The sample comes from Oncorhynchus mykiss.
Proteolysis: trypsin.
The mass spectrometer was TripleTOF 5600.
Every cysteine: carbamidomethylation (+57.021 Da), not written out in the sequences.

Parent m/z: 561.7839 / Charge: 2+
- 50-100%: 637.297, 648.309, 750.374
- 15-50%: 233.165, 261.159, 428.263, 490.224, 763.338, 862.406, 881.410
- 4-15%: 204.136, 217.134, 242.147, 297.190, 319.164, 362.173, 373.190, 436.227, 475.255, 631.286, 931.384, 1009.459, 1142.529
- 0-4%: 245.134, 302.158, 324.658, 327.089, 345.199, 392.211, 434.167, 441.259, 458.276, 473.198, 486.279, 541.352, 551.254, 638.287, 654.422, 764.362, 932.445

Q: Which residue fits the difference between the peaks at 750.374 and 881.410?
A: Gap: 131.036 | Match: methionine (M) | Residue mass: 131.040

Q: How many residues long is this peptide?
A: Residue count: 11.

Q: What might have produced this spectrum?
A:
* AGLMLFGNDGK | 98%

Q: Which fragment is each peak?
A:
750.37	y7
637.30	y6
881.41	y8
490.22	y5
242.15	b3
373.19	b4
204.14	y2
319.16	y3
458.28	a5
434.17	int FGND
486.28	b5
473.20	y5-NH3

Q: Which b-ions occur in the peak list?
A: b3, b4 and b5.

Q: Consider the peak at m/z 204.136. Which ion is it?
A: The ion observed at m/z 204.136 is y2. It represents the last 2 residues (GK), charge 1+.

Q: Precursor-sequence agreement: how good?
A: A theoretical m/z of 561.7842 puts the error at -0.6 ppm.

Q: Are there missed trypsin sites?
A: Missed cleavages: none.